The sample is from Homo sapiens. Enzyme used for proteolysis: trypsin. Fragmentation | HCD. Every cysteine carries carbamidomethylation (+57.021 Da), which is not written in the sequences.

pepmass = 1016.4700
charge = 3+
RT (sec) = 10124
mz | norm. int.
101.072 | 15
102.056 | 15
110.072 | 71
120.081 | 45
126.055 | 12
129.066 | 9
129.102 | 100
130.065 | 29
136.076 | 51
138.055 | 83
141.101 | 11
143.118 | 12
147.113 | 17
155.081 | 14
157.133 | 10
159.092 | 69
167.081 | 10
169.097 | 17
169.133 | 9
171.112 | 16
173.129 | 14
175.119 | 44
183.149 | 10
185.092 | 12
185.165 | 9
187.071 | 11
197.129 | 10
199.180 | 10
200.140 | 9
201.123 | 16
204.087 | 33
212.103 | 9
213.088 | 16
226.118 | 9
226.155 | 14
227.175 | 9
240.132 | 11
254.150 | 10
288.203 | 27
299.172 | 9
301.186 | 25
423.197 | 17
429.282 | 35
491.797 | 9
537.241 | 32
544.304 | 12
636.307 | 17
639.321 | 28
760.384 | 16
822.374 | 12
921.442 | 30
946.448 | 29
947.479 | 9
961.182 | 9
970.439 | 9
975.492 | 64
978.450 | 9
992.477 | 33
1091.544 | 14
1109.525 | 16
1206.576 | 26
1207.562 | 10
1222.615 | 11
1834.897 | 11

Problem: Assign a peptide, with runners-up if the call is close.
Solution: DGIHNVEGVAVDWM(ox)GDNLYWTDDGPKK - 0.99

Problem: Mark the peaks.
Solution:
ion	m/z
y1-18	129.10
Imm-H	110.07
Imm-W	159.09
Imm-Y	136.08
y4	429.28
b10	992.48
b5	537.24
b9	921.44
b12	1206.58
b4	423.20
y1	147.11
b6	636.31
y7	760.38
y9	1109.53
Imm-E	102.06
b11	1091.54
b8	822.37
y5	544.30
y10	1222.62
b4^2+	212.10

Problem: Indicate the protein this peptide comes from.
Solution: Prolow-density lipoprotein receptor-related protein 1 (LRP1, Q07954), residues 599 to 625.